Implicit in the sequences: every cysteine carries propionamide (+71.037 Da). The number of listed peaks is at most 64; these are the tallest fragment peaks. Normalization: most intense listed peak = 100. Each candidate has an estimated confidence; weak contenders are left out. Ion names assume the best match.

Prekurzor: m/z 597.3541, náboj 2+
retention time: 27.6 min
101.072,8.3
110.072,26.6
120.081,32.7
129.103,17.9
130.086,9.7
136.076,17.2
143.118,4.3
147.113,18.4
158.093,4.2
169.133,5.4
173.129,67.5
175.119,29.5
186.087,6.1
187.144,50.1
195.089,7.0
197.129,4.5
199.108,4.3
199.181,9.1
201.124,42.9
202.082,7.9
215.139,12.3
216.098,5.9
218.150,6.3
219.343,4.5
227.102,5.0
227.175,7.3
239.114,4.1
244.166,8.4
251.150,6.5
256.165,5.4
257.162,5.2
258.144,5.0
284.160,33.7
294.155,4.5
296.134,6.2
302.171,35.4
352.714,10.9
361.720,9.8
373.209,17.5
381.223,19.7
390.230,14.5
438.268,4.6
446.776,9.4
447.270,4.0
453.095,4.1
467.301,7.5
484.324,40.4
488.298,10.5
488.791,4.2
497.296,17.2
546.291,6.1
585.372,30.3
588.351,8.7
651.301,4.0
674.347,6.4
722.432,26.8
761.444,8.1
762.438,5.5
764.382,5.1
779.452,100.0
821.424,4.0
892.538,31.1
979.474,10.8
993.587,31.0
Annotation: 175.119 (y1), 484.324 (y4), 585.372 (y5), 722.432 (y6), 361.720 (y6^2), 779.452 (y7), 390.230 (y7^2), 892.538 (y8), 446.776 (y8^2), 993.587 (y9), 497.296 (y9^2), 201.124 (b2), 302.171 (b3), 158.093 (y1-NH3), 257.162 (y2-NH3), 467.301 (y4-NH3), 352.714 (y6-H2O^2), 761.444 (y7-H2O), 381.223 (y7-H2O^2), 284.160 (b3-H2O), 173.129 (a2), 588.351 (p-H2O^2), 187.144 (internal-LT-CO), 195.089 (internal-GH), 197.129 (internal-LT-H2O), 199.108 (internal-TP), 215.139 (internal-LT), 239.114 (internal-HT), 296.134 (internal-GHT), 110.072 (imm(H))
Matches:
#1 SLTIGHTPLVR (99%)
Modified residues: none
Monoisotopic mass: 1192.6928 Da
Error: +0.7 ppm
Share of listed intensity explained: 71%
Observed mass: 1192.694 Da
Termini: one end was not made by the enzyme

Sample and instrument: Digestion: trypsin. Instrument = Q Exactive.